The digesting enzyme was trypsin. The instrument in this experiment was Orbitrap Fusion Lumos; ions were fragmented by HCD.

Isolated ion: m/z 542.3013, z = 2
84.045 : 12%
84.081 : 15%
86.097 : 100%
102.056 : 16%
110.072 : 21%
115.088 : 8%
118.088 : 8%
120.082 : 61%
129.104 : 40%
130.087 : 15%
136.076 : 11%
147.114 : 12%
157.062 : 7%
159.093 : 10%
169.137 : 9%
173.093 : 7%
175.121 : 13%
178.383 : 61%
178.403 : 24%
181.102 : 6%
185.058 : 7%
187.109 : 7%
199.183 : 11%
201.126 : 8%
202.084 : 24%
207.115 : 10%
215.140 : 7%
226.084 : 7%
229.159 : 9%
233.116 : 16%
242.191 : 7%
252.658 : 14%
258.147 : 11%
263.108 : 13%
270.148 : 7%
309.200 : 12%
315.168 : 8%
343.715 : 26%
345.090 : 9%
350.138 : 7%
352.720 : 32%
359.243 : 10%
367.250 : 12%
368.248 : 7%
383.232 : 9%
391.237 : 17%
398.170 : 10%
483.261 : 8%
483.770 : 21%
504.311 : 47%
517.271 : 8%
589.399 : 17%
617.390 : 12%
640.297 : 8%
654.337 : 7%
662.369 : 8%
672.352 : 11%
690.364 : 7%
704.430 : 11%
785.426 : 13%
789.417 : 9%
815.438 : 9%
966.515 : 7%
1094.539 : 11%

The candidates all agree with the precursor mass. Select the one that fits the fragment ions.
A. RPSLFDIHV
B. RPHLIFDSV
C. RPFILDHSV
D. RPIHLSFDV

D, that is, RPIHLSFDV. Matching b and y ions: 4 for A, 7 for B, 3 for C and 11 for D.

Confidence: very high
Peak labels:
immonium L/I	86.097
immonium H	110.072
y1	118.088
immonium F	120.082
LS internal	201.126
y2	233.116
b4²⁺	252.658
FD internal	263.108
b5²⁺	309.200
b6-H2O²⁺	343.715
SFD internal	350.138
b6²⁺	352.720
b3	367.250
b8²⁺	483.770
b4	504.311
a5	589.399
b5	617.390
b6	704.430
b8	966.515